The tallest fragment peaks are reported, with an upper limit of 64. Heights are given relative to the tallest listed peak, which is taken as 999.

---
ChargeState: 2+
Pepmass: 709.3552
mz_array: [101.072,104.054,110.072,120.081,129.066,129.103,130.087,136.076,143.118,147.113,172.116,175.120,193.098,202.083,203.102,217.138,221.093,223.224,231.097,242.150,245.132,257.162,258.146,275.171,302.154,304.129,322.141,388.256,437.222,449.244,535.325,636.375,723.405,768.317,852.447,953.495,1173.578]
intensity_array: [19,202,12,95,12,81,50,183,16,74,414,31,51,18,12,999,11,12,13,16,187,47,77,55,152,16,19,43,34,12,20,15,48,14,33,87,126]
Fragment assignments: y1 = 147.113 | y2 = 275.171 | y3 = 388.256 | y4 = 535.325 | y5 = 636.375 | y6 = 723.405 | y7 = 852.447 | y8 = 953.495 | y10 = 1173.578 | b2 = 245.132 | b3 = 302.154 | y1-H2O = 129.103 | y1-NH3 = 130.087 | y2-H2O = 257.162 | y2-NH3 = 258.146 | a2 = 217.138 | int GY-CO = 193.098 | int TE-CO = 203.102 | int GY = 221.093 | int TE = 231.097 | int IQ = 242.150 | int GYT-H2O = 304.129 | int GYT = 322.141 | immonium Q = 101.072 | immonium M = 104.054 | immonium F = 120.081 | immonium Y = 136.076
Peptide matches:
1. MIGYTESTFIQK: 99%
Modified residues: none
Precursor error: -0.0 ppm
Intensity explained: 83%
Cleavages seen: 10 of 11
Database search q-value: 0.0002
Source protein: Major facilitator superfamily (MFS) profile domain-containing protein (SMACR_09292, A0A8S9A3P3)

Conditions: Sample: Sordaria macrospora. Experimental condition: material: mycelium, biotin affinity-enriched proteins; medium: Biomalt maize medium. Proteins were proteolysed with trypsin. Analysis was carried out on Q Exactive HF. Note that fragments of known charge are reported as if singly charged.